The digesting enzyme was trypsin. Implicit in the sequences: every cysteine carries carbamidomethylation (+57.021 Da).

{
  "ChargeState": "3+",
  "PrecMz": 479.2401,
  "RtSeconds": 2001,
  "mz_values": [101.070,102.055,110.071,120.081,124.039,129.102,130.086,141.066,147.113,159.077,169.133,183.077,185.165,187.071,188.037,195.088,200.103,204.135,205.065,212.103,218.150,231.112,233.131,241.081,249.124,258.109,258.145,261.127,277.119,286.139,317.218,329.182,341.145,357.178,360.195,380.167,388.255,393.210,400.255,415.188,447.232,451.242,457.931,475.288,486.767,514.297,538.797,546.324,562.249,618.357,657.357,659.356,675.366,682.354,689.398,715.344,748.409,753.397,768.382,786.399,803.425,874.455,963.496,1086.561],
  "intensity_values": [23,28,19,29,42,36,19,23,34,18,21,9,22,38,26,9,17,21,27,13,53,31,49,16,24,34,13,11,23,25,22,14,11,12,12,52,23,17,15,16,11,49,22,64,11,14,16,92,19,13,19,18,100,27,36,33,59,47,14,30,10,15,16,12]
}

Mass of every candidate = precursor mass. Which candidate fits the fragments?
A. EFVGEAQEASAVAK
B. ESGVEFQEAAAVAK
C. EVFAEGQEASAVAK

A, EFVGEAQEASAVAK. Number of matched b and y ions: 11 for A, 4 for B and 9 for C.

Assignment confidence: 0.99
Fragment ions:
imm Q: 101.070
a1: 102.055
imm F: 120.081
y1-18: 129.102
y1-17: 130.086
y1: 147.113
y2: 218.150
a2: 249.124
internal GEA: 258.109
internal SAV: 258.145
b2: 277.119
internal VGE: 286.139
y3: 317.218
y7-18^2+: 329.182
internal VGEA: 357.178
y4: 388.255
y8-18^2+: 393.210
y5: 475.288
y6: 546.324
b5: 562.249
y7-18: 657.357
y7: 675.366
y8-17: 786.399
y8: 803.425
y9: 874.455